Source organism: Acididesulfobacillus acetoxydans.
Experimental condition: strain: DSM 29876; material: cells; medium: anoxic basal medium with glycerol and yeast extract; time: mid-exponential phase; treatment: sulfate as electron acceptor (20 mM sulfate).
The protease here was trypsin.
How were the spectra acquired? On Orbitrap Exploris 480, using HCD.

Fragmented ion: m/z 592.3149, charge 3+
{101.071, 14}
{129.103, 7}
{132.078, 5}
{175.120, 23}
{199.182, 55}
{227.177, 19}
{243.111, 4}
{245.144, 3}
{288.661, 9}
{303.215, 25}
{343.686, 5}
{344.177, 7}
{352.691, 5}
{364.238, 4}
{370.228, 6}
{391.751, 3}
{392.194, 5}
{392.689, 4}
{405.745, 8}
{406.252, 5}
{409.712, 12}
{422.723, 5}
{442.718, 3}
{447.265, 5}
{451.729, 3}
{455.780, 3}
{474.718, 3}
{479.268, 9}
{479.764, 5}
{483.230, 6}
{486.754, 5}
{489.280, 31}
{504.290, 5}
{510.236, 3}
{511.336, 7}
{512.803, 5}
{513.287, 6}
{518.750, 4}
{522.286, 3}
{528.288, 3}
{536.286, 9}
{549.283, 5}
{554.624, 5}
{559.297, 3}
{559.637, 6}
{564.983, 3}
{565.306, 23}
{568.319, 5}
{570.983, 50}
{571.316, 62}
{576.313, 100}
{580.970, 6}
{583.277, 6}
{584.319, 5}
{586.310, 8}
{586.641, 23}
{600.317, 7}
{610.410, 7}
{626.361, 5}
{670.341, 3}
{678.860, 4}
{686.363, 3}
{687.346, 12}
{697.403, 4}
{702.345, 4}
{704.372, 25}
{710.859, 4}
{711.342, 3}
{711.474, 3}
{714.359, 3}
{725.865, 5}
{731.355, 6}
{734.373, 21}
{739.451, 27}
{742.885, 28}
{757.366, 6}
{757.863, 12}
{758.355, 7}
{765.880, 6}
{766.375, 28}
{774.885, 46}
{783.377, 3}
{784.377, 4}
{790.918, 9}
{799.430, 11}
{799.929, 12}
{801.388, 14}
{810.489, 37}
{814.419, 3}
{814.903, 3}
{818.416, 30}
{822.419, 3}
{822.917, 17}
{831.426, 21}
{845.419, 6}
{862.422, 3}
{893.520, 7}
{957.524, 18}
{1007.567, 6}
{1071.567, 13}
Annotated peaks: y1+ at 175.120, y2+ at 303.215, y4+ at 489.280, y4++ at 245.144, y5+ at 576.313, y5++ at 288.661, y6+ at 704.372, y6++ at 352.691, y7+ at 818.416, y7++ at 409.712, y8++ at 483.230, y9++ at 518.750, y12++ at 710.859, y13++ at 774.885, y14++ at 831.426, y14+++ at 554.624, b2+ at 227.177, b4+ at 511.336, b5+ at 610.410, b6+ at 739.451, b6++ at 370.228, b7+ at 810.489, b7++ at 405.745, b8+ at 957.524, b8++ at 479.268, b9+ at 1071.567, b9++ at 536.286, b10++ at 600.317, y6-H2O+ at 686.363, y6-NH3+ at 687.346, y6-H2O++ at 343.686, y6-NH3++ at 344.177, y7-NH3+ at 801.388, y8-NH3++ at 474.718, y9-NH3++ at 510.236, y12-CH4SO++ at 678.860, y12-NH3++ at 702.345, y13-CH4SO++ at 742.885, y13-H2O++ at 765.880, y13-NH3++ at 766.375, y14-CH4SO++ at 799.430, y14-H2O++ at 822.419, y14-NH3++ at 822.917, b8-CH4SO+ at 893.520, b9-CH4SO+ at 1007.567, a2+ at 199.182, parent-CH4SO+++ at 570.983, parent-H2O+++ at 586.310, parent-NH3+++ at 586.641, int NQ at 243.111, imm Q at 101.071, parent-CH4SO+++ isotope at 571.316, y14-CH4SO++ isotope at 799.929
Shortlist:
1) LLQRVEAM(+15.99)NQSGEKR (prob. 0.99)
Elemental formula: C72H127N25O25S
Intensity explained: 78%
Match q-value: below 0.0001
Organism: Acididesulfobacillus acetoxydans
Order not shown by the fragments: G12-E13